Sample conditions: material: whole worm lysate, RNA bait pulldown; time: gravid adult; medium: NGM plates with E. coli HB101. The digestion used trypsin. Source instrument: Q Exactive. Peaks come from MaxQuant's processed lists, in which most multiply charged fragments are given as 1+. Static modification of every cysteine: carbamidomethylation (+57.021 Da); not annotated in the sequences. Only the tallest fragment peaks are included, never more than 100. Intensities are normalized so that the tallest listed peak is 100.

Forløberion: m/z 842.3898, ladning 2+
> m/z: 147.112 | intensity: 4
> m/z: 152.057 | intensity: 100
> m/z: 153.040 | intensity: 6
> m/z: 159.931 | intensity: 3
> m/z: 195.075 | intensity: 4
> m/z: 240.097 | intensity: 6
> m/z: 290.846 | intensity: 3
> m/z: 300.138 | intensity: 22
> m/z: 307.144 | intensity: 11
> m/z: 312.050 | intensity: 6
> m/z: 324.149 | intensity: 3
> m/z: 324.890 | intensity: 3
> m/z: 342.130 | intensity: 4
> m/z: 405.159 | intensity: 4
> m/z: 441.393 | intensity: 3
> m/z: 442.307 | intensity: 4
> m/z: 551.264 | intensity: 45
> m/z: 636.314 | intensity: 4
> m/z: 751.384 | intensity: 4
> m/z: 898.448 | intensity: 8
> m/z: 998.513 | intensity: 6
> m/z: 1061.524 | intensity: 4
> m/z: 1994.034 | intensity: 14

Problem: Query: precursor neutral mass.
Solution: Multiplying (m/z − 1.00728) by 2 gives a neutral mass of 1682.765 Da.

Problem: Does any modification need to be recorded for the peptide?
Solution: None to report.

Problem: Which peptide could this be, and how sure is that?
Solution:
  QETYTYFSLPFCK - 0.99

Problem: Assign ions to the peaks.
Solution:
m/z 147.112: y1
m/z 240.097: b2-H2O
m/z 307.144: y2
m/z 342.130: b3-NH3
m/z 405.159: int PFC
m/z 551.264: y4
m/z 751.384: y6
m/z 898.448: y7
m/z 1061.524: y8

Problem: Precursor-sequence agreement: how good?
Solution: Theory gives m/z 842.3898; the error is then 0.0 ppm.

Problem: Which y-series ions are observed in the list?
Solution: y1, y2, y4, y6, y7 and y8.

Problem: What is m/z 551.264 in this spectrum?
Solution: The ion at m/z 551.264 is y4, corresponding to the last 4 residues (PFCK), charge 1+.

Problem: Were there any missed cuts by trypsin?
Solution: No missed cleavages.